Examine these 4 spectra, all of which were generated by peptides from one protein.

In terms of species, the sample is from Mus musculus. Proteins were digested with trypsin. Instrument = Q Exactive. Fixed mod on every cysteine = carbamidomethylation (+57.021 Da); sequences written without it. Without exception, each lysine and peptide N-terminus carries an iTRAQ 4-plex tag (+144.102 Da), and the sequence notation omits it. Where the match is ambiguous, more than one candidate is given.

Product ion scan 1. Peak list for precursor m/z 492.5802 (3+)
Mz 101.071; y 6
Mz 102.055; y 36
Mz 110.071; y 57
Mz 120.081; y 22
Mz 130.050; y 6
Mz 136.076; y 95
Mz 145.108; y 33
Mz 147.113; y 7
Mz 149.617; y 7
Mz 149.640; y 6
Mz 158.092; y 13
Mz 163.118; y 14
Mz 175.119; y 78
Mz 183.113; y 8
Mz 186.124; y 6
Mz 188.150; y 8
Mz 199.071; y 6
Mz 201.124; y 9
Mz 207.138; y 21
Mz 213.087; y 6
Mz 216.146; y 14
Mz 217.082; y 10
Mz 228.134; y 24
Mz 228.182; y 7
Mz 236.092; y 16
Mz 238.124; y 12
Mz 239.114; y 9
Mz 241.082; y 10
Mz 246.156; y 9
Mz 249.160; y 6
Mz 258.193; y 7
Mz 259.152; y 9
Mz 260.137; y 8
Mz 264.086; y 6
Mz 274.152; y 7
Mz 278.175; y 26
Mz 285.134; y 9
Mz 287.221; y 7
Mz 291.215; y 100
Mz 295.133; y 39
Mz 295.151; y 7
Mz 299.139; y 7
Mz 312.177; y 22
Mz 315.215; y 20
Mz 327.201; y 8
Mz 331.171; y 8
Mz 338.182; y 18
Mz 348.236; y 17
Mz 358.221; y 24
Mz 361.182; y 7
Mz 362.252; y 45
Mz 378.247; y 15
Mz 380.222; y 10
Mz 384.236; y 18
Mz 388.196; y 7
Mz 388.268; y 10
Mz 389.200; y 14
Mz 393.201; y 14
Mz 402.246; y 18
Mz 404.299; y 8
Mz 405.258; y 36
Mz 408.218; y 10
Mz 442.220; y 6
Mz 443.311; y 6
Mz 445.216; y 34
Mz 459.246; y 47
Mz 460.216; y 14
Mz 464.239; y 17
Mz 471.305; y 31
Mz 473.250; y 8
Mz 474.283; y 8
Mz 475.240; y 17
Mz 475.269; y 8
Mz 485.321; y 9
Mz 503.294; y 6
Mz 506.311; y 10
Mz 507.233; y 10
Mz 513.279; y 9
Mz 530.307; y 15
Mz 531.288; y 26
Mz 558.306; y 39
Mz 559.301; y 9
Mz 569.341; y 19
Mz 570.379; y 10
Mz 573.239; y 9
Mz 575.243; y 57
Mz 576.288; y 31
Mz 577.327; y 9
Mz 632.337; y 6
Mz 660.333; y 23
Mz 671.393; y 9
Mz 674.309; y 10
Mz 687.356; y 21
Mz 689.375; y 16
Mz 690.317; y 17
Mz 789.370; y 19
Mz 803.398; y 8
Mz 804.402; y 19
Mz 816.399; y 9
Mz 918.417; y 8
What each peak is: y1 +R = 175.12 | y2 +H = 312.18 | y3 +F = 459.25 | y5 +EV = 687.36 | y6 +E = 816.40 | b1 +A = 216.15 | b2 +V = 315.22 | b3 +S = 402.25 | b4 +E = 531.29 | b5 +E = 660.33 | b6 +E = 789.37 | b7 +E = 918.42 | y1-17 = 158.09 | y2-17 = 295.15 | y3-17 = 442.22 | b3-18 = 384.24 | b4-18 = 513.28 | a1 = 188.15 | a2 = 287.22 | a4 = 503.29 | a5 = 632.34 | immonium E = 102.06 | immonium H = 110.07 | immonium F = 120.08 | tag ion = 145.11
Proposed peptide: AVSEEEEVFHR (confidence 99%)

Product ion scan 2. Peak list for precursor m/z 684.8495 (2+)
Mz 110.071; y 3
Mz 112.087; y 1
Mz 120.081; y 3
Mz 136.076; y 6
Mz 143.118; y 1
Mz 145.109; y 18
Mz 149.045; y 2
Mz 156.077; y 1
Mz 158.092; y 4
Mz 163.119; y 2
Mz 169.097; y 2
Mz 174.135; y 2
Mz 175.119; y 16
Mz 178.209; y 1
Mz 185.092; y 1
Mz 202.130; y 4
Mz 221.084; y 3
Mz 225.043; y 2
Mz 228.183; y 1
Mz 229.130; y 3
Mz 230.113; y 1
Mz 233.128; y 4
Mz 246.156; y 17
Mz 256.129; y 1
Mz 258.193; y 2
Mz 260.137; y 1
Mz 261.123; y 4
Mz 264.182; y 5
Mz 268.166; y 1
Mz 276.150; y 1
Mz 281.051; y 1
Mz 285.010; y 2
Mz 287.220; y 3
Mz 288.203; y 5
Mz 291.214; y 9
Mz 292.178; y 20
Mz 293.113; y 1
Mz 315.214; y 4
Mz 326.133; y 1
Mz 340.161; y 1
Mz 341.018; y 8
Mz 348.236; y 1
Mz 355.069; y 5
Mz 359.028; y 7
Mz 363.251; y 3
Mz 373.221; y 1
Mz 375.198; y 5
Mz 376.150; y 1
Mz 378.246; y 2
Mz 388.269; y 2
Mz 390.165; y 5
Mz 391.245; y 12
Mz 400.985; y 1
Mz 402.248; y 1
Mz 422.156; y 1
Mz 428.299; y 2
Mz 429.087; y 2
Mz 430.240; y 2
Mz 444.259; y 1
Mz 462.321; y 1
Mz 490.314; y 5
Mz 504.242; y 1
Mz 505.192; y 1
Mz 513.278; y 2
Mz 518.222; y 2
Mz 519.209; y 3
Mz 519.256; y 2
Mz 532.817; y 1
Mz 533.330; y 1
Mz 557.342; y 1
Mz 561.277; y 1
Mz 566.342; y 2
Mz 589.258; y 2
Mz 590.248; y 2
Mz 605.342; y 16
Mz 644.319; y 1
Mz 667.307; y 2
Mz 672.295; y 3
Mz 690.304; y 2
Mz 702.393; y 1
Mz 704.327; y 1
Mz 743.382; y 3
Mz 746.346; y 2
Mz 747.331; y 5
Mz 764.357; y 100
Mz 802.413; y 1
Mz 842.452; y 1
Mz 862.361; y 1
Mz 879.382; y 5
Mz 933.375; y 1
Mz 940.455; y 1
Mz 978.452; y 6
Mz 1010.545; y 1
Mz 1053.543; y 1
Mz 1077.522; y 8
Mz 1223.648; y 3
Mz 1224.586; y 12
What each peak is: y1 +R = 175.12 | y2 +A = 246.16 | y3 +E = 375.20 | y4 +E = 504.24 | y5 +Y = 667.31 | y6 +P = 764.36 | y7 +D = 879.38 | y8 +V = 978.45 | y9 +V = 1077.52 | b1 +F = 292.18 | b2 +V = 391.25 | b3 +V = 490.31 | b4 +D = 605.34 | b5 +P = 702.39 | y1-17 = 158.09 | y2-17 = 229.13 | y6-18 = 746.35 | y6-17 = 747.33 | y7-17 = 862.36 | a1 = 264.18 | a2 = 363.25 | a3 = 462.32 | internal-PY-28 = 233.13 | internal-PY = 261.12 | internal-YE = 293.11 | internal-DPY = 376.15 | internal-PYE = 390.17 | internal-YEE = 422.16 | internal-DPYE = 505.19 | internal-PYEE = 519.21 | internal-PYEEA = 590.25 | immonium R-17 = 112.09 | immonium F = 120.08 | immonium Y = 136.08 | tag ion = 145.11
Proposed peptide: FVVDPYEEAR (confidence 99%)

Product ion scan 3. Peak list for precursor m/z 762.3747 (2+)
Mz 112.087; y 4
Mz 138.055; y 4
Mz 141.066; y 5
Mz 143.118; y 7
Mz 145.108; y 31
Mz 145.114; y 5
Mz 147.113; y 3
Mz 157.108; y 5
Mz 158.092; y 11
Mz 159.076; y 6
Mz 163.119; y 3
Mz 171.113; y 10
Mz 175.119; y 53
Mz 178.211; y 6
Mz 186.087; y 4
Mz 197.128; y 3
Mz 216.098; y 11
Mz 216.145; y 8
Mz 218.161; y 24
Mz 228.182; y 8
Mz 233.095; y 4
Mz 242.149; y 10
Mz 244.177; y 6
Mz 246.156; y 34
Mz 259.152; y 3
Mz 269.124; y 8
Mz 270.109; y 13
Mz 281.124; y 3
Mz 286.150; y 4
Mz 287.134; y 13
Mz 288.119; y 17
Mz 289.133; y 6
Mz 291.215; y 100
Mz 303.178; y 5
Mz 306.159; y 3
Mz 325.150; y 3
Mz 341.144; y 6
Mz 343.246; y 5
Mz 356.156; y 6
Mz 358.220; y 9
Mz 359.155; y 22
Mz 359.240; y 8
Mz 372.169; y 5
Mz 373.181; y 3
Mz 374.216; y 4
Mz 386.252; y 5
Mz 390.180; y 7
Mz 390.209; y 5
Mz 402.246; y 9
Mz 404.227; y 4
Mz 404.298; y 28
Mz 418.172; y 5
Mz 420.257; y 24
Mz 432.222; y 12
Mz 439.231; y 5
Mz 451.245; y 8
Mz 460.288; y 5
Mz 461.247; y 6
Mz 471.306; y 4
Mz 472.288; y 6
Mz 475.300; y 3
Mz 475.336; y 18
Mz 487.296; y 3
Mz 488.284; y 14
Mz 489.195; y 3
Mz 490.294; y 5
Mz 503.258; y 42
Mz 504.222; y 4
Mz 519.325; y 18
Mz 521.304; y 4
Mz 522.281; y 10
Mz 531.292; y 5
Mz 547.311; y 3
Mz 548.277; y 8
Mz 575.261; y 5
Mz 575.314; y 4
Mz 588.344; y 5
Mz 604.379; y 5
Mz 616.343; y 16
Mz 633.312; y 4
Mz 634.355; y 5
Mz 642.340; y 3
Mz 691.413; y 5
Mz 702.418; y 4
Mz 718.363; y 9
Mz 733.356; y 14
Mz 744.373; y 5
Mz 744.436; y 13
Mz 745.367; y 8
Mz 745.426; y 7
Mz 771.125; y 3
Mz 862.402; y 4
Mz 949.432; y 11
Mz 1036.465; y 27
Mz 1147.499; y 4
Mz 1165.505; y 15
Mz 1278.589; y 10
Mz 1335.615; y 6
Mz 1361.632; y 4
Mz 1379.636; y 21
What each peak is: y1 +R = 175.12 | y2 +Q = 303.18 | y3 +S = 390.21 | y4 +A = 461.25 | y5 +S = 548.28 | y7 +GQ = 733.36 | y8 +E = 862.40 | y9 +S = 949.43 | y10 +S = 1036.47 | y11 +E = 1165.51 | y12 +I = 1278.59 | b1 +T = 246.16 | b2 +I = 359.24 | b3 +E = 488.28 | b4 +S = 575.31 | y1-18 = 157.11 | y1-17 = 158.09 | y2-17 = 286.15 | y3-17 = 373.18 | y11-18 = 1147.50 | a1 = 218.16 | a3 = 460.29 | internal-QSA-18 = 269.12 | internal-QSA = 287.13 | immonium R-17 = 112.09 | tag ion = 145.11
Proposed peptide: TIESSEGQSASQR (confidence 99%)

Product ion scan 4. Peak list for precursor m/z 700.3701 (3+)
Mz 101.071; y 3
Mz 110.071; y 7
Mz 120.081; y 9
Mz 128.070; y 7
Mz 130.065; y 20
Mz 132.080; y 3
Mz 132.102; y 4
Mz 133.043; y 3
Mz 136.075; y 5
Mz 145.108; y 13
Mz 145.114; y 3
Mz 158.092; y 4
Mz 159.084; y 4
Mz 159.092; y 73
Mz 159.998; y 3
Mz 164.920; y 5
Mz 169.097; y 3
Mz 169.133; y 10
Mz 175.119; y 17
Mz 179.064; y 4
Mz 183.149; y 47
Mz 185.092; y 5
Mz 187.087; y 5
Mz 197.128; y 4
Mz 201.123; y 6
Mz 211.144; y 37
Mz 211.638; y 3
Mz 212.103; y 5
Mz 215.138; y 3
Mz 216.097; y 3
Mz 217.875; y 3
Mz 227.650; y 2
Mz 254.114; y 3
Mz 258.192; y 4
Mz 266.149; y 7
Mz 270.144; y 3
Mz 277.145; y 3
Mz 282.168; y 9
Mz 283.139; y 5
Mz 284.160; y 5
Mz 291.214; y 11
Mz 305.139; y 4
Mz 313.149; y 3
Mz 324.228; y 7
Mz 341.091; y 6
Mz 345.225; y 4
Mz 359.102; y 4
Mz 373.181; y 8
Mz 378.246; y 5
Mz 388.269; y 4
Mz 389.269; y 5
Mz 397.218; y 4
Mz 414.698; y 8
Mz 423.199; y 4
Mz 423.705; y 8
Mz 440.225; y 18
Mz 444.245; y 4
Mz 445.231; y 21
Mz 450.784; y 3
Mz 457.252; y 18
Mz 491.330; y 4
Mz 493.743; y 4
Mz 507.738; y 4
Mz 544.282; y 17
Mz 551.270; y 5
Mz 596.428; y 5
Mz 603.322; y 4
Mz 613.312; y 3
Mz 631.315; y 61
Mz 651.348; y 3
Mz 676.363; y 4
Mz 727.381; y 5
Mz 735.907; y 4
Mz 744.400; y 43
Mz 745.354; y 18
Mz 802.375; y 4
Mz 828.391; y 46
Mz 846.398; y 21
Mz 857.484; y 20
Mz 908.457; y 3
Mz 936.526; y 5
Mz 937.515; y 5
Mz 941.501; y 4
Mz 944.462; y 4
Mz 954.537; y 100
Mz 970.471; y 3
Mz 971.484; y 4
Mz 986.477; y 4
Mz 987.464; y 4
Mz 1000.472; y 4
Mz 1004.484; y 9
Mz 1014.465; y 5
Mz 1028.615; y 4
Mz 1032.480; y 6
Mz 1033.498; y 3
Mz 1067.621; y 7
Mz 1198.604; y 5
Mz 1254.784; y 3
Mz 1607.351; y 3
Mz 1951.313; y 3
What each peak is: y1 +R = 175.12 | y4 +PAN = 457.25 | y5 +S = 544.28 | y7 +LS = 744.40 | y8 +L = 857.48 | y9 +P = 954.54 | y10 +L = 1067.62 | b1 +H = 282.17 | b2 +Y = 445.23 | b3 +W = 631.32 | b4 +N = 745.35 | b4(2+) = 373.18 | b5 +T = 846.40 | b5(2+) = 423.71 | b6 +W = 1032.48 | y1-17 = 158.09 | y4-17 = 440.23 | y9-18 = 936.53 | y9-17 = 937.52 | b5-18 = 828.39 | b5-18(2+) = 414.70 | b6-18 = 1014.47 | b6-18(2+) = 507.74 | a3 = 603.32 | a6 = 1004.48 | internal-PA = 169.10 | internal-LP-28 = 183.15 | internal-SP = 185.09 | internal-LS = 201.12 | internal-LP = 211.14 | internal-NT = 216.10 | internal-PAN = 283.14 | internal-LPL = 324.23 | immonium H = 110.07 | immonium Y = 136.08 | immonium W = 159.09 | tag ion = 145.11
Proposed peptide: HYWNTWLPLLSSPANR (confidence 99%)

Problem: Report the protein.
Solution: Cilia and flagella associated protein 46 (Cfap46, E9Q2C0).